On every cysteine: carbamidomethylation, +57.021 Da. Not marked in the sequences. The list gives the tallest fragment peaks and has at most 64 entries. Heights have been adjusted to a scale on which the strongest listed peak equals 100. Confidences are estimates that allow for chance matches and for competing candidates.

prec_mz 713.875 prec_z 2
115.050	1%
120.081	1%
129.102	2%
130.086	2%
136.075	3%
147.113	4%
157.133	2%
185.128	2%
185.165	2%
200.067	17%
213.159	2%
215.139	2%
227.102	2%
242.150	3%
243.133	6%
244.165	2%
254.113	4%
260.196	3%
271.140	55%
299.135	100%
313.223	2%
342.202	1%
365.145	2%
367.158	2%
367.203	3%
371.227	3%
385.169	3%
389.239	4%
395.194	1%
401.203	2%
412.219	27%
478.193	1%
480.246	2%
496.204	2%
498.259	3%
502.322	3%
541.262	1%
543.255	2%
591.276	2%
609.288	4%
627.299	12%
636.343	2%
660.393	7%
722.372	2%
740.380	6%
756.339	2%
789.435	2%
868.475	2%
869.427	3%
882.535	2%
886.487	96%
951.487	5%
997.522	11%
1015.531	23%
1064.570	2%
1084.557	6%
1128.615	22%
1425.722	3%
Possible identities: {"[+27.9949]-GNVLEPEGTIEIK": "90%"}
PTMs: formylation on the N-terminus | Chemical formula: C62H103N15O23 | Matched intensity: 85% | Bonds covered: 10 of 12 | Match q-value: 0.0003 | Measured neutral mass: 1425.735 Da
Annotated peaks:
147.113 y1+
260.196 y2+
389.239 y3+
502.322 y4+
660.393 y6+
789.435 y7+
886.487 y8+
1015.531 y9+
1128.615 y10+
200.067 b2+
299.135 b3+
412.219 b4+
541.262 b5+
129.102 y1-H2O+
130.086 y1-NH3+
371.227 y3-H2O+
868.475 y8-H2O+
997.522 y9-H2O+
395.194 b4-NH3+
271.140 a3+
185.165 int VL-CO
213.159 int VL
215.139 int TI
227.102 int EP
243.133 int LE
342.202 int VLE
385.169 int PEGT
401.203 int EGTI
498.259 int PEGTI
627.299 int PEGTIE

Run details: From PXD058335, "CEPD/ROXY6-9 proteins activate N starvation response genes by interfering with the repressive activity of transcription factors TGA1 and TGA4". The sample under study is from Arabidopsis thaliana. Recorded for this sample: strain: Col-0; material: root; treatment: biotin 150 µM, 1 h; extract: streptavidin pull-down of biotinylated proteins. The digestion used trypsin. Mass spectrometer used: Q Exactive HF. Note that fragments of known charge are reported as if singly charged.